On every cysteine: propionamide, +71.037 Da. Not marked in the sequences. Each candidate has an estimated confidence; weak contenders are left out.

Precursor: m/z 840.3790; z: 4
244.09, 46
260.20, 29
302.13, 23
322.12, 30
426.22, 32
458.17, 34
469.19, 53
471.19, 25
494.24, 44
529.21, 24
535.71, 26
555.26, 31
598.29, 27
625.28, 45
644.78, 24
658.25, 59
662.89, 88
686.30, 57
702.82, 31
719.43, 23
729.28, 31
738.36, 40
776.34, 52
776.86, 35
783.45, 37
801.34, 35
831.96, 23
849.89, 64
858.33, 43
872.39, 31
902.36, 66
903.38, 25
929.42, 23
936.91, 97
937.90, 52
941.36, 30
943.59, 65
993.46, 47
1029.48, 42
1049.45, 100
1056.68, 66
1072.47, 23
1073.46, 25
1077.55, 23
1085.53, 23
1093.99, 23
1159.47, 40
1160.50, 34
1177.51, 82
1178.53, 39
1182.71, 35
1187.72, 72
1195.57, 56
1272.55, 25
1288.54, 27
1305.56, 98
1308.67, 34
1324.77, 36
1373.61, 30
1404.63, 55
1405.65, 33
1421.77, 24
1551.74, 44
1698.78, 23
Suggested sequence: LTPGCEAEAETEAICFFVQQFTDMEHNR (secure)
PTMs: only the fixed ones
Calculated mass: 3357.4740 Da
Precursor error: +3.8 ppm
Intensity explained: 49%
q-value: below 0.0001
Source protein: Fatty acid synthase (FASN, P49327)
Residues: 2355-2382
Taxon: Homo sapiens
Residues whose order the peaks leave open: L1-E8, A9-E10, T11-A13, H26-R28
Peaks accounted for:
244.09, 46 <unknown>
260.20, 29 <unknown>
302.13, 23 <int(AET)>
322.12, 30 <int(CF)>
426.22, 32 <y3>
458.17, 34 <int(PGCE)>
469.19, 53 <int(CFF)>
471.19, 25 <unknown>
494.24, 44 <unknown>
529.21, 24 <int(PGCEA)>
535.71, 26 <unknown>
555.26, 31 <y4>
598.29, 27 <unknown>
625.28, 45 <unknown>
644.78, 24 <y10-NH3²⁺>
658.25, 59 <int(PGCEAE)>
662.89, 88 <unknown>
686.30, 57 <y5>
702.82, 31 <y11²⁺>
719.43, 23 <unknown>
729.28, 31 <unknown>
738.36, 40 <unknown>
776.34, 52 <y12²⁺>
776.86, 35 <unknown>
783.45, 37 <unknown>
801.34, 35 <y6>
831.96, 23 <unknown>
849.89, 64 <y13²⁺>
858.33, 43 <unknown>
872.39, 31 <b8>
902.36, 66 <y7>
903.38, 25 <unknown>
929.42, 23 <unknown>
936.91, 97 <y14²⁺>
937.90, 52 <unknown>
941.36, 30 <unknown>
943.59, 65 <unknown>
993.46, 47 <y15²⁺>
1029.48, 42 <unknown>
1049.45, 100 <y8>
1056.68, 66 <unknown>
1072.47, 23 <b10>
1073.46, 25 <unknown>
1077.55, 23 <unknown>
1085.53, 23 <unknown>
1093.99, 23 <unknown>
1159.47, 40 <y9-H2O>
1160.50, 34 <y9-NH3>
1177.51, 82 <y9>
1178.53, 39 <unknown>
1182.71, 35 <unknown>
1187.72, 72 <unknown>
1195.57, 56 <unknown>
1272.55, 25 <unknown>
1288.54, 27 <y10-NH3>
1305.56, 98 <y10>
1308.67, 34 <unknown>
1324.77, 36 <unknown>
1373.61, 30 <b13>
1404.63, 55 <y11>
1405.65, 33 <unknown>
1421.77, 24 <unknown>
1551.74, 44 <unknown>
1698.78, 23 <y13>

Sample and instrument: Source species: Homo sapiens. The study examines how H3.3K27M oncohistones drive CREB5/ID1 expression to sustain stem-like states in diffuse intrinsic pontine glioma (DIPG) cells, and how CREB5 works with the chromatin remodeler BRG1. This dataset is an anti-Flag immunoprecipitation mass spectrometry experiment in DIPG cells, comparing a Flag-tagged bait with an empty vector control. Whole cell lysates pulled down with anti-Flag affinity gel; eluates run on SDS-PAGE, Coomassie-stained, all bands excised and in-gel digested; LC-MS/MS on Q Exactive HF; proteins searched against human UniProt at 1% FDR. Proteins were subjected to digestion with trypsin. Setup: Q Exactive HF, HCD.